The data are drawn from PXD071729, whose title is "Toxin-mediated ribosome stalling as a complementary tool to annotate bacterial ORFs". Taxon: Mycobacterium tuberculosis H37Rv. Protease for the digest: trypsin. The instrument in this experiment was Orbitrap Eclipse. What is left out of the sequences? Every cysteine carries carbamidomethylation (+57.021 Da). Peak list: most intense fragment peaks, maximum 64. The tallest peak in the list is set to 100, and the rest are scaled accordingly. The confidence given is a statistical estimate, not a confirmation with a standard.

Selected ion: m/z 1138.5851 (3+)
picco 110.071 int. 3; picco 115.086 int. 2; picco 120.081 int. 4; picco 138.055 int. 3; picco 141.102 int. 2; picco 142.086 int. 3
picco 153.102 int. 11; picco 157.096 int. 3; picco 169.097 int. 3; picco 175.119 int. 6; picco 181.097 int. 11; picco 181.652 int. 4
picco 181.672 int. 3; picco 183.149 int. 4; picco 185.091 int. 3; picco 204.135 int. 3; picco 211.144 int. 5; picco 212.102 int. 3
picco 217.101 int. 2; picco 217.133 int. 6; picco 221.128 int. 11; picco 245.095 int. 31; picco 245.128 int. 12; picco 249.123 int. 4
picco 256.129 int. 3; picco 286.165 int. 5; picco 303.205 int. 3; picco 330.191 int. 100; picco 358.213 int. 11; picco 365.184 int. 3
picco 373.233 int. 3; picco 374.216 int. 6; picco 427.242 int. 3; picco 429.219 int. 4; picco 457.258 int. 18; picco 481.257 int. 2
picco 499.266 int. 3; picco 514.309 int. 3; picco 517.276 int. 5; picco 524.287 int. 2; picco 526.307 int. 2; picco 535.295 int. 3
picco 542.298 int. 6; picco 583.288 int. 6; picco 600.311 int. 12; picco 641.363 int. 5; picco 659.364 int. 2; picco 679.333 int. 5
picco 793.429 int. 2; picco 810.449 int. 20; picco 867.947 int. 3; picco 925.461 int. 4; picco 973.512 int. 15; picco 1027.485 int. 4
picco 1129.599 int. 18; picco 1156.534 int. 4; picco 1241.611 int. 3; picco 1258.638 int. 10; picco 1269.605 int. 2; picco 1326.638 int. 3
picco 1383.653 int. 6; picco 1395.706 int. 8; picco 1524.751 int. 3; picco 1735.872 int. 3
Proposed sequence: AAVQRPSSDDELGGPASPLVLDEIAATM[+15.9949]GFVVGK [0.60]
Matched peaks: a2 (115.086) | Imm-F (120.081) | y2 (204.135) | y3 (303.205) | b5 (526.307) | b10 (1027.485) | y23^2+ (1129.599) | b11 (1156.534) | a12 (1241.611) | b12 (1269.605) | b13 (1326.638) | b14 (1383.653) | b28-H2O^2+ (1395.706)